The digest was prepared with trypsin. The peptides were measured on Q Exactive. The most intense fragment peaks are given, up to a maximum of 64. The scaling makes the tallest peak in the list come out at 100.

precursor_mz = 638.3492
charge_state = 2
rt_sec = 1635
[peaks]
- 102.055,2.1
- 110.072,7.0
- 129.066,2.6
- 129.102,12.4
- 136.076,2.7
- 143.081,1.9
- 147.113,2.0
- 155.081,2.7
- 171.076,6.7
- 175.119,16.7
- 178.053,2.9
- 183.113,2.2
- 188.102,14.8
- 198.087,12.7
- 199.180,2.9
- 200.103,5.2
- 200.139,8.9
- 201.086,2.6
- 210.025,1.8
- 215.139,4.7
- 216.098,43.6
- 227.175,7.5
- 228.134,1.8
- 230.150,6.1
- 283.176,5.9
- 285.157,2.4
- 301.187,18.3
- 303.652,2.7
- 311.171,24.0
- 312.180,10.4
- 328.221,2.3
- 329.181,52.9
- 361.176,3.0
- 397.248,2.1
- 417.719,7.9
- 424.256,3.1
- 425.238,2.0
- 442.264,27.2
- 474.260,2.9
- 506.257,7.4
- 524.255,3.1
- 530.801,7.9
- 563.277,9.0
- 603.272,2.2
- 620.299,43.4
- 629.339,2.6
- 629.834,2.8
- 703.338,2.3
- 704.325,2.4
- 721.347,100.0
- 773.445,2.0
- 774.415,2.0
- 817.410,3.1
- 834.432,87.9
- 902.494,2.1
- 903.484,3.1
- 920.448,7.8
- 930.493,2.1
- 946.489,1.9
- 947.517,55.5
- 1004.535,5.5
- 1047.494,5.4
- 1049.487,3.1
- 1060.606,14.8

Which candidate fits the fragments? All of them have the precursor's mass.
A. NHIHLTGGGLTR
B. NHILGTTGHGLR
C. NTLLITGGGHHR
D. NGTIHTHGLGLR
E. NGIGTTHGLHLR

C
Matched b and y ions stand at 1 for A, 1 for B, 16 for C, 1 for D and 2 for E.

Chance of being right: 99%
Interpreted peaks:
175.12 → y1
312.18 → y2
506.26 → y4
563.28 → y5
620.30 → y6
721.35 → y7
361.18 → y7 2+
834.43 → y8
417.72 → y8 2+
947.52 → y9
474.26 → y9 2+
1060.61 → y10
530.80 → y10 2+
216.10 → b2
329.18 → b3
442.26 → b4
603.27 → y6-NH3
703.34 → y7-H2O
704.33 → y7-NH3
817.41 → y8-NH3
930.49 → y9-NH3
198.09 → b2-H2O
311.17 → b3-H2O
424.26 → b4-H2O
425.24 → b4-NH3
188.10 → a2
301.19 → a3
629.34 → prec-H2O 2+
629.83 → prec-NH3 2+
199.18 → internal LL-CO
215.14 → internal TL
227.18 → internal LL
328.22 → internal TLL
110.07 → immonium H